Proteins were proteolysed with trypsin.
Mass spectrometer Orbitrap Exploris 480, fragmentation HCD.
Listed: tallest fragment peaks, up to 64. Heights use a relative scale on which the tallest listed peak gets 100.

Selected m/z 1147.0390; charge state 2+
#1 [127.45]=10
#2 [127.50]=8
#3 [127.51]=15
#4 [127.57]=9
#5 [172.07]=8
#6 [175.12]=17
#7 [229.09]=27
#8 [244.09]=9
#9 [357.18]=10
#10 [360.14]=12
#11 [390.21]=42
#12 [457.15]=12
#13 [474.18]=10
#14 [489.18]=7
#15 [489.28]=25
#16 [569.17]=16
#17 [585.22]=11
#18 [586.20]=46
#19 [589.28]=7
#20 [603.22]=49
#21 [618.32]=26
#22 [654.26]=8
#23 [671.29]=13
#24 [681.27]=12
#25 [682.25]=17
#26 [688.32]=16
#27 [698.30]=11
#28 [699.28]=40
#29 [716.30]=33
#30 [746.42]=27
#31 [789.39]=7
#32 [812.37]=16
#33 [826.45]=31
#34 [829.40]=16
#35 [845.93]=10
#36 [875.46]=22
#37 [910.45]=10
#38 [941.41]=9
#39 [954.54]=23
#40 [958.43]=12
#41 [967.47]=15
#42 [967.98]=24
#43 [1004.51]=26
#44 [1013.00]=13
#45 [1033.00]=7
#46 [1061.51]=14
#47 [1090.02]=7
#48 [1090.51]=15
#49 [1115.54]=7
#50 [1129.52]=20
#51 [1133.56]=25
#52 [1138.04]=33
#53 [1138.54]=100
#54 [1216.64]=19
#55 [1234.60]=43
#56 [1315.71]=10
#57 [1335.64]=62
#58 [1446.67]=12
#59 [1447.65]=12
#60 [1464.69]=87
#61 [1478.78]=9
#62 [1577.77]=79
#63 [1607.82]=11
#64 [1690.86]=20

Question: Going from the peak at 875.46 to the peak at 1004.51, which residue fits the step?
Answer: The match is glutamate (E): gap 129.05, residue mass 129.04.

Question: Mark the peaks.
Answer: 172.07 [b2], 175.12 [y1], 229.09 [b3], 244.09 [int. NE], 357.18 [int. NEI], 360.14 [b4], 390.21 [y3], 457.15 [b5-NH3], 474.18 [b5], 489.28 [y4], 585.22 [b6-H2O], 586.20 [b6-NH3], 603.22 [b6], 618.32 [y5], 698.30 [b7-H2O], 699.28 [b7-NH3], 716.30 [b7], 746.42 [y6], 789.39 [y13 2+], 812.37 [b8-NH3], 829.40 [b8], 845.93 [y14 2+], 875.46 [y7], 910.45 [y15 2+], 941.41 [b9-NH3], 958.43 [b9], 967.47 [y16 2+], 967.98 [y16 2+ isotope], 1004.51 [y8], 1033.00 [y17 2+], 1061.51 [y18 2+], 1090.02 [y19 2+], 1115.54 [y9-H2O], 1133.56 [y9], 1138.04 [parent-H2O 2+], 1138.54 [parent-NH3 2+], 1234.60 [y10], 1335.64 [y11], 1446.67 [y12-H2O], 1447.65 [y12-NH3], 1464.69 [y12], 1577.77 [y13], 1690.86 [y14]

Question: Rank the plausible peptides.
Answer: {"NGGMNEIIETTEEEKEVSQR": "99%"}

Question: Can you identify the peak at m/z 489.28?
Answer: m/z 489.28: y4, the last 4 residues (VSQR), charge 1+.

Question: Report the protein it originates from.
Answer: ABC transporter ATPase subunit (MMP0272, Q6M0J8, Methanococcus maripaludis), residues 210 to 229.